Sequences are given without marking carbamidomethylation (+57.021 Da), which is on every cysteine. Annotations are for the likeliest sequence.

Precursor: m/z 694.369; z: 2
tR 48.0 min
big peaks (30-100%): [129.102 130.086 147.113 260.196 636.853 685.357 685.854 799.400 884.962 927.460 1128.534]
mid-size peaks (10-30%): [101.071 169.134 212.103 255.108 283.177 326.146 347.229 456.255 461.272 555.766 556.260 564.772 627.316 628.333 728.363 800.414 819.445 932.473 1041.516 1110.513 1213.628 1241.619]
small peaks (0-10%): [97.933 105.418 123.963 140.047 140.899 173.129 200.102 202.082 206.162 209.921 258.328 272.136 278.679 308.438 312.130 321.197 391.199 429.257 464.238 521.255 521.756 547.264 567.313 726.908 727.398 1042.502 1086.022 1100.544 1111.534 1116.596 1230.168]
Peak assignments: 147.113 [y1+ +K] | 260.196 [y2+ +L] | 347.229 [y3+ +S] | 461.272 [y4+ +N] | 932.473 [y9+] | 1116.596 [y11+ +AI] | 636.853 [y12++ +R] | 272.136 [b2+ +DR] | 456.255 [b4+ +AI] | 627.316 [b6+ +GN] | 728.363 [b7+ +T] | 799.400 [b8+ +A] | 927.460 [b9+ +Q] | 464.238 [b9++] | 1041.516 [b10+ +N] | 521.255 [b10++] | 1128.534 [b11+ +S] | 564.772 [b11++] | 1241.619 [b12+ +L] | 129.102 [y1-H2O+] | 130.086 [y1-NH3+] | 628.333 [y12-NH3++] | 255.108 [b2-NH3+] | 326.146 [b3-NH3+] | 391.199 [b8-H2O++] | 1110.513 [b11-H2O+] | 555.766 [b11-H2O++] | 556.260 [b11-NH3++] | 1100.544 [a11+] | 1213.628 [a12+] | 685.357 [p-H2O++] | 685.854 [p-NH3++] | 200.102 [internal AQ] | 202.082 [internal NS] | 101.071 [imm(Q)] | 521.756 [b10++ M+1]
Proposed peptide: DRAIGNTAQNSLK 0.99
PTMs: none
Molecular formula: C56H98N20O21
Monoisotopic mass: 1386.7215 Da
Bond coverage: 10 of 12
Precursor neutral mass: 1386.723 Da
Order taken from the database: A3-I4, G5-N6

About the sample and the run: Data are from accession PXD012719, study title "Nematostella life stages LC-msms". Sample species: Nematostella vectensis. The digestion used trypsin. Fragmentation: HCD; instrument: Q Exactive.